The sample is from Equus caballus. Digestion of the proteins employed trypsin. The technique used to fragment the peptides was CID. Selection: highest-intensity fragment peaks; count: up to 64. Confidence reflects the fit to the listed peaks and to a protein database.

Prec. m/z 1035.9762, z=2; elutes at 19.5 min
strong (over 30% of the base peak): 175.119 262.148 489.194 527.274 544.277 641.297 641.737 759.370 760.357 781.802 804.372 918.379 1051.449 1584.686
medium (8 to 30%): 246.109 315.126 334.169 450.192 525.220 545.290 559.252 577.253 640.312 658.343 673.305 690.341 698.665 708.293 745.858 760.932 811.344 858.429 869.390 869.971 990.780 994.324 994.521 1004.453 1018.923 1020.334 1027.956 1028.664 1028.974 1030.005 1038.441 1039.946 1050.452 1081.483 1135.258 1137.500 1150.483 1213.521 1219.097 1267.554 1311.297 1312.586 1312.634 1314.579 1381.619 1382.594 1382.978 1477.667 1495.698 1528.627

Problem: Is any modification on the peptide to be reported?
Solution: Nope.

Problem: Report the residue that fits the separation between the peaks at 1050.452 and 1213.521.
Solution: The gap amounts to 163.069; the matching residue is tyrosine (Y) at residue mass 163.063.

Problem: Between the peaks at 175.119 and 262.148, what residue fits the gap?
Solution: The residue mass of serine (S) is 87.032, which matches the gap of 87.029.

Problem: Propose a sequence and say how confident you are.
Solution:
1. VYADQLNMDYVTNGPQSR (confidence 99%)

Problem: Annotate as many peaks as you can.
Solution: y5 (544.277), y7 (759.370), y1 (175.119), y6-NH3 (641.297), b8-NH3 (918.379), y2 (262.148), b14 (1584.686), b7 (804.372), b5-H2O (559.252), y9-NH3 (1004.453), internal-ADQ (315.126), b11 (1312.586), b6 (690.341), b9 (1050.452), y8 (858.429), y12 (1381.619), b6-NH3 (673.305), y6-H2O (640.312), y13-NH3 (1477.667), y11 (1267.554), b5 (577.253), b10 (1213.521), b3 (334.169), y15++ (869.390)

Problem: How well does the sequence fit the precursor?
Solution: The m/z should be 1035.9811 in theory, so the error is -4.7 ppm.